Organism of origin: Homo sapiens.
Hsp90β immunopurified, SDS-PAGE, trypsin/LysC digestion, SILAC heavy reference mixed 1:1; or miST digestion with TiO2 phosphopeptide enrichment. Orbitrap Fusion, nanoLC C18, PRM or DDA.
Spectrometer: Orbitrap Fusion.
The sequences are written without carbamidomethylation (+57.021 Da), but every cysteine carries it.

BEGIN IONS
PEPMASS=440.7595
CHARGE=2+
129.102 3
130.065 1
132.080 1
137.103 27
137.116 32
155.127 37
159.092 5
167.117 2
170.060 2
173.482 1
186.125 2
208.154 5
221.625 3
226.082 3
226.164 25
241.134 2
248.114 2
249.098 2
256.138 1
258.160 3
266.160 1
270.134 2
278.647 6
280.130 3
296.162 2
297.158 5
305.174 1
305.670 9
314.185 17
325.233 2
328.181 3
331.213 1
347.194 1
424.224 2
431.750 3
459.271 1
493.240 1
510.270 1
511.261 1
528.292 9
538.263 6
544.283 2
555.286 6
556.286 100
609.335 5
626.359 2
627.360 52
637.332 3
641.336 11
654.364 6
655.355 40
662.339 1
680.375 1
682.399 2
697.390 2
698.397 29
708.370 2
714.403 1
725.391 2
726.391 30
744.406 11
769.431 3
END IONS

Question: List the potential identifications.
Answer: R[+10.0083]FQNVAK[+8.0142]
Est. probability: 0.99
Not ruled out: none

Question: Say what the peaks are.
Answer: 137.116 y1-H2O, 155.127 y1, 208.154 y2-H2O, 226.164 y2, 270.134 b4-NH3++, 278.647 b4++, 297.158 b2-NH3, 314.185 b2, 325.233 y3, 328.181 b5++, 431.750 p-H2O++, 528.292 a4, 556.286 b4, 627.360 a5, 655.355 b5, 698.397 a6, 714.403 y6, 726.391 b6

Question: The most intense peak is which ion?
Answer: The ion b4 gives the peak at m/z 556.286; it corresponds to the first 4 residues (RFQN), charge 1+.

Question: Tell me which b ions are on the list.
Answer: b2, b4, b5 and b6.